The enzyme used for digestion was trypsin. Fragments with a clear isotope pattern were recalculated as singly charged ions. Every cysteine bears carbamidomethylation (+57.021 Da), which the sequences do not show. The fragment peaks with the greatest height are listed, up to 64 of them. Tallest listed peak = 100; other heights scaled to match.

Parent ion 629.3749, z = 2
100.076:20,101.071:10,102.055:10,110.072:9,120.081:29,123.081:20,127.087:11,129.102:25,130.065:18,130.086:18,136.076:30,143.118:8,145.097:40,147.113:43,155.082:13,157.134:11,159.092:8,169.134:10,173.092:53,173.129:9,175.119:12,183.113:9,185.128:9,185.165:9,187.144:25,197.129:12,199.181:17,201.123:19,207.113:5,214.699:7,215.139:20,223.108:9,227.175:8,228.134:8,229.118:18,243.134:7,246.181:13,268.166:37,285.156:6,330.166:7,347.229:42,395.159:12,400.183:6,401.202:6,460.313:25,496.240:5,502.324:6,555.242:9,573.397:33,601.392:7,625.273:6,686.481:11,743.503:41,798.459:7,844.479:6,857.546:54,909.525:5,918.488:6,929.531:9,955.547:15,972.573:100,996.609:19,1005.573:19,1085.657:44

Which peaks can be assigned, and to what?
147.113: y1 +K | 246.181: y2 +V | 347.229: y3 +T | 460.313: y4 +L | 573.397: y5 +L | 686.481: y6 +L | 743.503: y7 +G | 857.546: y8 +N | 972.573: y9 +D | 1085.657: y10 +L | 173.092: b2 +AT | 401.202: b4 +LD | 129.102: y1-H2O | 130.086: y1-NH3 | 955.547: y9-NH3 | 155.082: b2-H2O | 268.166: b3-H2O | 555.242: b6-NH3 | 145.097: a2 | 173.129: int. TV-CO | 183.113: int. TV-H2O | 187.144: int. TL-CO | 197.129: int. TL-H2O | 199.181: int. LL-CO | 201.123: int. TV | 215.139: int. TL | 227.175: int. LL | 229.118: int. LD | 285.156: int. NGL | 330.166: int. TLD | 400.183: int. LDNG

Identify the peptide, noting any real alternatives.
ATLDNGLLLTVK - 99%

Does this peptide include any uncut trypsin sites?
No, none.

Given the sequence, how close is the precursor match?
The computed m/z is 629.3743; the error is therefore +1.0 ppm.

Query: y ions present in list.
y1, y2, y3, y4, y5, y6, y7, y8, y9 and y10.

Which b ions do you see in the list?
b2 and b4.